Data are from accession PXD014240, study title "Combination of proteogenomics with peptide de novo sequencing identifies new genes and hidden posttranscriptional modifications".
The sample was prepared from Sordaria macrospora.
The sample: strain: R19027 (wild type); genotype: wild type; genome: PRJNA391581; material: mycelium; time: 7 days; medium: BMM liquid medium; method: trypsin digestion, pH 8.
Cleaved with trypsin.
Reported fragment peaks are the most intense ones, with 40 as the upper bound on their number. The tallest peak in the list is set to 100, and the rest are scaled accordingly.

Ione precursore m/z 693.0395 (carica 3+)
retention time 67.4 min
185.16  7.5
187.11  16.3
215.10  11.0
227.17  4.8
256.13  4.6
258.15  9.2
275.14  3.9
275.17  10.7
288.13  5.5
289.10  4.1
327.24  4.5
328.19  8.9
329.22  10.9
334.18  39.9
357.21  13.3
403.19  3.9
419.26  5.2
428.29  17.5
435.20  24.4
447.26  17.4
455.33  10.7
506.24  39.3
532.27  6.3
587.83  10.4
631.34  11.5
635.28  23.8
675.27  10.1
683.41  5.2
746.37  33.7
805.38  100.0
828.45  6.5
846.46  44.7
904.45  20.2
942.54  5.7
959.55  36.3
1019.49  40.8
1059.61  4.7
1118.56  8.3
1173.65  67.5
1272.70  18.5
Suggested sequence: VKVTPGTYLVDVLGEAC[+57.0215]QK
Confidence: 0.99
Runners-up: none close
Modifications: carbamidomethylation on C17 | Calculated mass: 2076.0925 Da | Precursor error: +2.0 ppm | Bond coverage: 12 of 18 | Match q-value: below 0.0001 | Source protein: TUG ubiquitin-like domain-containing protein (SMACR_04581, A0A8S9A758) | Position in protein: 17-35 | Taxon: Sordaria macrospora | Neutral mass: 2076.097 Da
Labelled peaks:
187.11 internal-VD-28
215.10 internal-VD
256.13 internal-TPG
258.15 y2-17
275.17 y2
289.10 internal-C[+57.0215]Q
327.24 b3
328.19 internal-LVD
329.22 internal-KVT
403.19 y7^2
428.29 b4
435.20 y3
506.24 y4
532.27 internal-PGTYL
631.34 internal-PGTYLV
635.28 y5
675.27 y6-17
683.41 b7
805.38 y7
828.45 b8-18
846.46 b8
904.45 y8
942.54 b9-17
959.55 b9
1019.49 y9
1118.56 y10
1173.65 b11
1272.70 b12